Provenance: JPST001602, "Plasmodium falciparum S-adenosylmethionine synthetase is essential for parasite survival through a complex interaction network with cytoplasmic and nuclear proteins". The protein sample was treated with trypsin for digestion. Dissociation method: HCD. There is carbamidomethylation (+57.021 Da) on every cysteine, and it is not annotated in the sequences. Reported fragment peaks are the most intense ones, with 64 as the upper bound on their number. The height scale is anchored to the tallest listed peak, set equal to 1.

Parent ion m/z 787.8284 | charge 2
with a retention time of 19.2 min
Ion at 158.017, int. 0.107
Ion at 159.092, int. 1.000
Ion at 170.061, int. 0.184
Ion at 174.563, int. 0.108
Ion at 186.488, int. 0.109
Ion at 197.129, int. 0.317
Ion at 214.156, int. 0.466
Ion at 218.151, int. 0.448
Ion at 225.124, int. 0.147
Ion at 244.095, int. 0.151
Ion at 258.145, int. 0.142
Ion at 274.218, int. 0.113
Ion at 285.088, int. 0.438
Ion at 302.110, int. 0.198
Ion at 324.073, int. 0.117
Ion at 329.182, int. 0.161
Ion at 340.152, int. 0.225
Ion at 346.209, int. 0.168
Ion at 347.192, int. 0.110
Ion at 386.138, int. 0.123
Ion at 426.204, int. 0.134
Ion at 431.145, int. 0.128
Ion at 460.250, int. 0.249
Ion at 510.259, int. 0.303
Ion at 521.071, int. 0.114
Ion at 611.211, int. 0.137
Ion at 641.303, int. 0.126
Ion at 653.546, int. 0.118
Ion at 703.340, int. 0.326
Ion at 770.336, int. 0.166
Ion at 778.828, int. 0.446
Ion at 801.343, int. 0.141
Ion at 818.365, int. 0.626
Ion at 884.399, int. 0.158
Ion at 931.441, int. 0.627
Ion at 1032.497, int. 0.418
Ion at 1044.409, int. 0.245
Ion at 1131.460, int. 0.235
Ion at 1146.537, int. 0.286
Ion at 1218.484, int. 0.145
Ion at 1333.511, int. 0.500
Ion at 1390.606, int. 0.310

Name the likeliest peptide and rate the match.
QLDSSCNEMYEAK [99%]

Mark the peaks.
1333.511: y11, 214.156: a2, 218.151: y2, 778.828: prec-H2O^2, 510.259: y4, 1044.409: y8, 1131.460: y9, 340.152: b3-NH3, 770.336: y6, 329.182: a3, 884.399: y7, 225.124: b2-NH3, 1218.484: y10, 426.204: b4-H2O, 641.303: y5, 347.192: y3

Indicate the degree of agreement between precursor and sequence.
The computed m/z is 787.8267; the error is therefore +2.2 ppm.